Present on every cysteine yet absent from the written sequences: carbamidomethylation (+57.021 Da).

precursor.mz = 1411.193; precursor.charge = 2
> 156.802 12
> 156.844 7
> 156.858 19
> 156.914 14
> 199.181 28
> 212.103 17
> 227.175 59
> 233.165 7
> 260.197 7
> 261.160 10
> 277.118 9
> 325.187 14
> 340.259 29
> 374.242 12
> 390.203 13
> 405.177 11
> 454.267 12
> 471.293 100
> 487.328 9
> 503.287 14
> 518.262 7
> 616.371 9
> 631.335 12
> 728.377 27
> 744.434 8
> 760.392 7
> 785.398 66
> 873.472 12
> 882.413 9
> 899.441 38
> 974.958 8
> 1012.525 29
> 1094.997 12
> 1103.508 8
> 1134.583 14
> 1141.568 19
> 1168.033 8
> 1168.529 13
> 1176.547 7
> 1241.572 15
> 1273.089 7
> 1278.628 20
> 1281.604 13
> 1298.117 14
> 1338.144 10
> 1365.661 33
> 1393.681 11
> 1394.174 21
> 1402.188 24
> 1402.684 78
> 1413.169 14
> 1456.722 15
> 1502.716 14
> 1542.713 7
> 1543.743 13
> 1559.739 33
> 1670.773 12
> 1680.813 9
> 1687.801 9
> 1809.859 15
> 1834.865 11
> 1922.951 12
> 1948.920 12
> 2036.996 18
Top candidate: IIIFEQENFQGHSHELNGPCPNLK - 0.99
Modifications: only the fixed ones | Calculated mass: 2820.3653 Da | Share of listed intensity explained: 89% | Bonds covered: 21 of 23 | Source protein: Beta-crystallin B2 (CRYBB2, P02522) | Position in protein: 19-42
Ions assigned: 260.197 = y2, 374.242 = y3, 471.293 = y4, 728.377 = y6, 785.398 = y7, 899.441 = y8, 1012.525 = y9, 1141.568 = y10, 1278.628 = y11, 1365.661 = y12, 1502.716 = y13, 1559.739 = y14, 1687.801 = y15, 1834.865 = y16, 1948.920 = y17, 974.958 = y17++, 1103.508 = y19++, 1168.033 = y20++, 1241.572 = y21++, 1298.117 = y22++, 227.175 = b2, 340.259 = b3, 487.328 = b4, 616.371 = b5, 744.434 = b6, 873.472 = b7, 1134.583 = b9, 1456.722 = b12, 1543.743 = b13, 1680.813 = b14, 1809.859 = b15, 1922.951 = b16, 2036.996 = b17, 1281.604 = b22++, 1338.144 = b23++, 454.267 = y4-NH3, 882.413 = y8-NH3, 1542.713 = y14-NH3, 1670.773 = y15-NH3, 1094.997 = y19-NH3++, 1273.089 = b22-NH3++, 199.181 = a2, 1402.188 = p-H2O++, 1402.684 = p-NH3++, 212.103 = internal PN, 233.165 = internal IF-CO, 261.160 = internal IF, 277.118 = internal FE, 325.187 = internal PNL, 390.203 = internal IFE, 405.177 = internal FEQ, 503.287 = internal IIFE, 518.262 = internal IFEQ, 1168.529 = y20++ iso1

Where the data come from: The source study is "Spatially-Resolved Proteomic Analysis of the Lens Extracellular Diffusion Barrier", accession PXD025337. The sample was obtained from Bos taurus. Laser capture microdissection of three cortical regions; soluble and insoluble fractions prepared; reduction, alkylation, Lys-C/trypsin digestion; LC-MS/MS on Q Exactive Plus. The digest was prepared with trypsin. Precursors were fragmented using HCD; instrument: Q Exactive Plus.